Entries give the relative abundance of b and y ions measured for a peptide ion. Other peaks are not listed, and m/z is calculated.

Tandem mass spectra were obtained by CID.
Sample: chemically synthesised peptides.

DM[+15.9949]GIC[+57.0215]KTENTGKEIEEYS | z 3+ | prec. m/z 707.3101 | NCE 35
263.070	1	b_2+
269.113	4	y_2+
320.091	1	b_3+
361.154	1	b_6++
398.156	1	y_3+
433.175	1	b_4+
449.214	1	y_7++
476.199	2	b_8++
527.198	2	y_4+
528.248	1	y_9++
533.221	2	b_9++
583.744	5	b_10++
585.270	2	y_10++
593.206	2	b_5+
612.255	4	b_11++
640.282	5	y_5+
649.791	4	y_11++
676.303	5	b_12++
700.315	1	y_12++
721.301	1	b_6+
740.824	2	b_13++
764.362	1	y_13++
769.325	1	y_6+
797.366	13	b_14++
822.348	3	b_7+
844.378	5	y_14++
861.887	17	b_15++
897.420	1	y_7+
900.920	1	y_15++
926.409	100	b_16++
929.430	8	y_16++
951.391	5	b_8+
954.441	3	y_8+
1007.940	33	b_17++
1055.489	1	y_9+
1065.434	1	b_9+
1166.482	2	b_10+
1169.532	1	y_10+
1223.503	1	b_11+
1298.575	1	y_11+
1351.598	1	b_12+
1399.622	1	y_12+
1527.717	1	y_13+

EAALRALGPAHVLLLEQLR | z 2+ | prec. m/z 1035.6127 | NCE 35
288.203	1	y_2+
385.208	6	b_4+
416.262	45	y_3+
440.256	3	b_9++
541.309	37	b_5+
544.304	52	b_11++
545.304	17	y_4+
560.846	1	y_9++
596.364	10	y_10++
612.346	15	b_6+
650.380	30	b_13++
658.388	22	y_5+
673.401	6	y_12++
706.922	25	b_14++
725.430	34	b_7+
729.943	12	y_13++
763.464	26	b_15++
765.462	12	y_14++
771.472	22	y_6+
782.452	29	b_8+
827.986	17	b_16++
884.556	40	y_7+
900.054	14	y_16++
948.557	15	b_18++
950.542	48	b_10+
983.625	36	y_8+
1087.601	24	b_11+
1120.684	33	y_9+
1186.669	31	b_12+
1191.721	6	y_10+
1288.774	67	y_11+
1299.753	32	b_13+
1345.795	100	y_12+
1412.837	25	b_14+
1458.879	40	y_13+
1525.921	31	b_15+
1529.916	66	y_14+
1654.964	49	b_16+
1686.017	1	y_15+
1783.022	4	b_17+
1870.139	8	y_17+
1896.107	24	b_18+

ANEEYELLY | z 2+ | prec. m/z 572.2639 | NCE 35
182.081	61	y_1+
186.087	1	b_2+
295.165	12	y_2+
315.130	1	b_3+
408.249	18	y_3+
444.173	12	b_4+
537.292	42	y_4+
607.236	32	b_5+
700.355	14	y_5+
736.278	26	b_6+
829.398	7	y_6+
849.362	16	b_7+
958.440	1	y_7+
962.447	100	b_8+
1072.483	1	y_8+

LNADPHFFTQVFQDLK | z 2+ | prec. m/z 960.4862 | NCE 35
299.171	1	b_3+
375.224	2	y_3+
414.198	4	b_4+
503.282	2	y_4+
511.251	1	b_5+
522.251	1	b_9++
563.301	1	y_9++
586.280	1	b_10++
635.814	1	b_11++
648.310	3	b_6+
650.351	9	y_5+
705.364	7	y_11++
749.419	5	y_6+
753.891	100	y_12++
773.378	1	b_13++
795.378	7	b_7+
811.404	2	y_13++
830.891	3	b_14++
877.478	3	y_7+
887.433	3	b_15++
903.944	1	y_15++
942.447	8	b_8+
978.525	9	y_8+
1043.495	3	b_9+
1125.594	18	y_9+
1171.553	3	b_10+
1270.621	7	b_11+
1272.662	20	y_10+
1409.721	2	y_11+
1417.690	4	b_12+
1506.774	17	y_12+
1545.749	2	b_13+
1621.801	1	y_13+
1660.775	8	b_14+
1692.838	1	y_14+
1773.859	1	b_15+